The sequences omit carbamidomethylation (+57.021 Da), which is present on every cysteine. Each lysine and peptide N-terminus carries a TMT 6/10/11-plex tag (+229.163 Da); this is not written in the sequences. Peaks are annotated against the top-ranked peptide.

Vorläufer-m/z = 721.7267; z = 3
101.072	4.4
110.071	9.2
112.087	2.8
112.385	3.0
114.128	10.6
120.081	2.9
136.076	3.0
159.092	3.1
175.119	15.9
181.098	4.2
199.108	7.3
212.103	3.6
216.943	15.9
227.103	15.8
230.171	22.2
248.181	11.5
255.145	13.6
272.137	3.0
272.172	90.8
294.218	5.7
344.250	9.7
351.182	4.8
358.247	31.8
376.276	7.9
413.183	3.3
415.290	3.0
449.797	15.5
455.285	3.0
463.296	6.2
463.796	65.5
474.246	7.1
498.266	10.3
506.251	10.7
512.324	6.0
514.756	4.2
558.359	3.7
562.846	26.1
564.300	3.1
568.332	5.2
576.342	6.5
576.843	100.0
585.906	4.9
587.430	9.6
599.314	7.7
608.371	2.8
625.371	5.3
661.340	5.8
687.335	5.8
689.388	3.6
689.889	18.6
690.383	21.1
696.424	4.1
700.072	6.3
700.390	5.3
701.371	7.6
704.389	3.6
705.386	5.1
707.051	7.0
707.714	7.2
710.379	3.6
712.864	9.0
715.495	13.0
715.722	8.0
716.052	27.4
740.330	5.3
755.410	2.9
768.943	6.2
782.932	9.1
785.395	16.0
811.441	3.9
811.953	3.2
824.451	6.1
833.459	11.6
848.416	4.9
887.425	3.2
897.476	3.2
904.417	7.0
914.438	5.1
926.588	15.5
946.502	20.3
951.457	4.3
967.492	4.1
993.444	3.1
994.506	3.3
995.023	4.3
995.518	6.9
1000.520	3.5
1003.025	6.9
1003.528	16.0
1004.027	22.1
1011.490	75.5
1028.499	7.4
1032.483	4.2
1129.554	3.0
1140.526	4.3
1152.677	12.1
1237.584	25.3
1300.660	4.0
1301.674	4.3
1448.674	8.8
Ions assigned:
175.12,y1 +R
272.17,y2 +P
498.27,y4 +PE
599.31,y5 +T
785.40,y6 +W
914.44,y7 +E
1011.49,y8 +P
506.25,y8^2+
1140.53,y9 +E
1237.58,y10 +P
1448.67,y12 +PN
587.43,b1 +K
294.22,b1^2+
715.50,b2 +Q
358.25,b2^2+
926.59,b4 +PN
463.80,b4^2+
512.32,b5^2+ +P
1152.68,b6 +E
576.84,b6^2+
625.37,b7^2+ +P
689.89,b8^2+ +E
782.93,b9^2+ +W
833.46,b10^2+ +T
946.50,b12^2+ +PE
995.02,b13^2+ +P
255.15,y2-NH3
455.29,b4-NH3^2+
568.33,b6-NH3^2+
824.45,b10-H2O^2+
715.72,precursor-H2O^3+
716.05,precursor-NH3^3+
181.10,internal TP-H2O
199.11,internal TP
212.10,internal PN
227.10,internal PE
413.18,internal PEW
740.33,internal PEPEWT
101.07,immonium Q
112.09,immonium R-NH3
159.09,immonium W
230.17,tag ion
995.52,b13^2+ isotope
Top candidate: KQPNPEPEWTPEPR
Conf.: 99%
Modifications: only the fixed ones; Precursor error: +2.6 ppm; Share of listed intensity explained: 66%; Bonds covered: 11 of 13; Source protein: Proline-rich coiled-coil 2B (Prrc2b, D3ZZ51); Protein positions: 935-948; Protein's organism: Rattus norvegicus; Observed mass: 2162.158 Da; Residues the ladder does not order: P3-N4, P11-E12

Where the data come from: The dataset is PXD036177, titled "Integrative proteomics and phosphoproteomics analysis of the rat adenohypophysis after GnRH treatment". Organism: Rattus norvegicus. Experimental condition: material: adenohypophysis; multiplexed conditions: negative control and GnRH (gonadorelin) treated. The peptides result from digestion with trypsin. Instrument: Q Exactive HF, HCD.